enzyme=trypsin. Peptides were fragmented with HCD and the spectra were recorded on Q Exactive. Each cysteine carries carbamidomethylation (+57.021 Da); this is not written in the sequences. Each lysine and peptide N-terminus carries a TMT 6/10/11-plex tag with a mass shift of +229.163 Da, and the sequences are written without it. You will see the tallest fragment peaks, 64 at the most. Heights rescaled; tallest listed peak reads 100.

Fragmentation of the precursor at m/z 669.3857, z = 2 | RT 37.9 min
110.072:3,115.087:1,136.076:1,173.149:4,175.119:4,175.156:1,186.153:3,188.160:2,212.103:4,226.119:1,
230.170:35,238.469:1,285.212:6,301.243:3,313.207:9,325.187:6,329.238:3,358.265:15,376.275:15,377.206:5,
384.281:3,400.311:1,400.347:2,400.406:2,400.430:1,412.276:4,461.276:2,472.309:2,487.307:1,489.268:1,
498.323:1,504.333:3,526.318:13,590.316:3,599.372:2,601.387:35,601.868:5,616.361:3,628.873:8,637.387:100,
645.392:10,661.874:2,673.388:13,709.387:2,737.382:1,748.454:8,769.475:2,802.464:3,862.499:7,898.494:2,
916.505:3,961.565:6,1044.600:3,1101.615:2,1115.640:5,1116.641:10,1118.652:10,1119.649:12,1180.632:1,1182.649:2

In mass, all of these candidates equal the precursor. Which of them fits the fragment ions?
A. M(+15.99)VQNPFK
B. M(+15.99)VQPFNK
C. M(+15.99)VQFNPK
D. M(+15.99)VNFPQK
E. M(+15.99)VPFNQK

D, sequence M(+15.99)VNFPQK. Match counts for b and y ions: 4 for A, 5 for B, 4 for C, 9 for D and 5 for E.

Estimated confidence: 0.99
Annotated peaks:
precursor-64(2+) 637.387
tag ion 230.170
y3 601.387
y1-18 358.265
y1 376.275
b3-64 526.318
b4-64 673.388
y4 748.454
y5 862.499
y6 961.565
b1 377.206
b2-64 412.276
y2 504.333
b3 590.316
a4 709.387
b6-64 898.494
b4 737.382
y2-17 487.307